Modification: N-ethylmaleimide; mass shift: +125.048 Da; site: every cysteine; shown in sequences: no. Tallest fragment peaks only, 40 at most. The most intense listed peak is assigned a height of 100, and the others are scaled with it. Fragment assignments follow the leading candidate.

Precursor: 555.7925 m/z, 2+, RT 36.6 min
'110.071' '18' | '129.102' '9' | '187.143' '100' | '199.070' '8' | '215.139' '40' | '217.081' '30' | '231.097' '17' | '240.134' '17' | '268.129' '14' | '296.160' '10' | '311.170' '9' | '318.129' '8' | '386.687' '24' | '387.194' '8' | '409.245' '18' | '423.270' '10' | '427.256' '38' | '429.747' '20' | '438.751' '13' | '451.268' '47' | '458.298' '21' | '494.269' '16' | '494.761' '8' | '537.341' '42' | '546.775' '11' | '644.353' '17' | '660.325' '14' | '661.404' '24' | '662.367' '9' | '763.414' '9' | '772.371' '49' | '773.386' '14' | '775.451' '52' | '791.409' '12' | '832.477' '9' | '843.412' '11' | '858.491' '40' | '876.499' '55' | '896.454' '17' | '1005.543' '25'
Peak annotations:
m/z 660.33: y6
m/z 896.45: y8
m/z 215.14: b2
m/z 451.27: b4
m/z 661.40: b6
m/z 775.45: b7
m/z 876.50: b8
m/z 438.75: b8(2+)
m/z 1005.54: b9
m/z 217.08: y2-H2O
m/z 318.13: y3-H2O
m/z 858.49: b8-H2O
m/z 429.75: b8-H2O(2+)
m/z 494.27: b9-H2O(2+)
m/z 494.76: b9-NH3(2+)
m/z 187.14: a2
m/z 231.10: internal-TE
m/z 110.07: immonium H
Best candidate: TIVHPLNTES
Confidence: 99%
Modifications: none; Chemical formula: C48H79N13O17; Monoisotopic mass: 1109.5717 Da; Precursor mass error: -1.1 ppm; Measured neutral mass: 1109.570 Da; Residues the ladder does not order: T1-I2, V3-H4, P5-L6

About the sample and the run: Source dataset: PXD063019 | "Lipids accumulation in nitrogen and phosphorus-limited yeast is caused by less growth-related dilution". The study covers Yarrowia lipolytica and Rhodotorula toruloides. Peptides were generated by digestion with trypsin. Precursors were fragmented using HCD.